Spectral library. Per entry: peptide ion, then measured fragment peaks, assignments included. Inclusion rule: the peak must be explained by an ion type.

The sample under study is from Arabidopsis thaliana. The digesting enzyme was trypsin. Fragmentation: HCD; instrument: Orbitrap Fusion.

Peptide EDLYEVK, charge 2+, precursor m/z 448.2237
84.044, 2078 Imm-E-18;
84.080, 1439 Imm-K-17;
86.096, 9966 Imm-L/I;
88.039, 188 Imm-D;
102.055, 1699 a1;
129.102, 2668 y1-18;
130.086, 2375 y1-17;
136.075, 10000 Imm-Y;
147.112, 5205 y1;
201.123, 2209 internal-DL-28;
217.081, 867 a2;
227.066, 1575 b2-18;
228.171, 582 y2-18;
229.118, 553 internal-DL;
245.076, 1399 b2;
246.181, 6660 y2;
249.159, 1372 internal-LY-28;
265.118, 797 internal-YE-28;
277.154, 893 internal-LY;
293.113, 4165 internal-YE;
326.189, 383 y5^2+;
340.149, 475 b3-18;
357.213, 5122 y3-18;
358.159, 158 b3;
375.224, 2598 y3;
392.180, 740 internal-DLY;
406.197, 1017 internal-LYE;
503.214, 312 b4-18;
521.221, 262 b4;
538.286, 7007 y4;
651.370, 1740 y5;
766.394, 665 y6
Match confidence: secure, 99%

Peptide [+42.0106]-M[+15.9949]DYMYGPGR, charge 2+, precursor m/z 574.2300
104.054, 1562 Imm-M;
136.078, 1686 Imm-Y;
162.060, 873 a1;
175.121, 1270 y1;
190.056, 10000 b1;
241.086, 917 b2-64;
305.085, 6128 b2;
329.197, 1471 y3;
386.222, 5459 y4;
404.149, 770 b3-64;
440.157, 2734 a3;
468.152, 1930 b3;
532.256, 966 y5-17;
549.287, 7646 y5;
680.329, 6084 y6;
843.398, 3601 y7;
958.424, 6562 y8
Match confidence: secure, 99%

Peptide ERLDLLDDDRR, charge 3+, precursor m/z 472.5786
102.055, 538 a1;
112.086, 991 Imm-R-17;
166.113, 6315 y2^2+;
175.118, 2718 y1;
215.114, 776 y3-17^2+;
223.627, 10000 y3^2+;
269.124, 1008 b2-17;
281.141, 4758 y4^2+;
314.194, 625 y2-17;
330.143, 677 y5-17^2+;
338.654, 504 y5^2+;
385.217, 798 internal-RLD;
395.196, 511 y6^2+;
429.222, 522 y3-17;
429.565, 2074 y10^3+;
451.738, 3560 y7^2+;
466.575, 2482 parent-18^3+;
509.250, 1471 y8^2+;
514.261, 5483 b4;
544.244, 872 y4-17;
565.794, 2531 y9^2+;
621.308, 847 b10^2+;
627.346, 2944 b5;
659.275, 1700 y5-17;
855.459, 1957 b7;
970.483, 2775 b8;
1085.512, 1519 b9
Match confidence: secure, 99%

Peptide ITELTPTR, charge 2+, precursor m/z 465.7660
84.044, 149 Imm-E-18;
86.096, 10000 Imm-L/I;
102.055, 457 Imm-E;
171.112, 164 internal-TP-28;
175.119, 1198 y1;
187.144, 3894 a2;
197.128, 2942 b2-18;
199.107, 219 internal-TP;
203.103, 1021 internal-TE-28;
213.087, 295 internal-TE-18;
215.139, 2534 b2;
231.098, 1466 internal-TE;
243.134, 184 internal-EL;
259.140, 136 y2-17;
276.169, 143 y2;
326.171, 1495 b3-18;
344.182, 789 b3;
356.193, 1831 y3-17;
373.220, 3086 y3;
400.216, 299 y7-18^2+;
445.231, 227 internal-TELT;
456.253, 214 y4-18;
457.250, 211 parent-17^2+;
474.268, 3645 y4;
569.341, 508 y5-18;
587.352, 6030 y5;
698.383, 970 y6-18;
716.394, 7964 y6;
799.433, 566 y7-18;
800.413, 163 y7-17;
817.441, 5820 y7
Match confidence: secure, 99%

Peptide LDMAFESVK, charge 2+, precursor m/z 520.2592
86.096, 10000 Imm-L/I;
104.052, 729 Imm-M;
120.081, 364 Imm-F;
129.102, 774 y1-18;
147.113, 1047 y1;
201.124, 1214 a2;
229.119, 1022 b2;
315.203, 2520 y3-18;
318.114, 370 internal-DMA;
333.212, 545 y3;
462.254, 539 y4;
609.325, 1276 y5;
680.366, 1039 y6;
811.403, 1741 y7;
926.438, 1057 y8
Match confidence: secure, 99%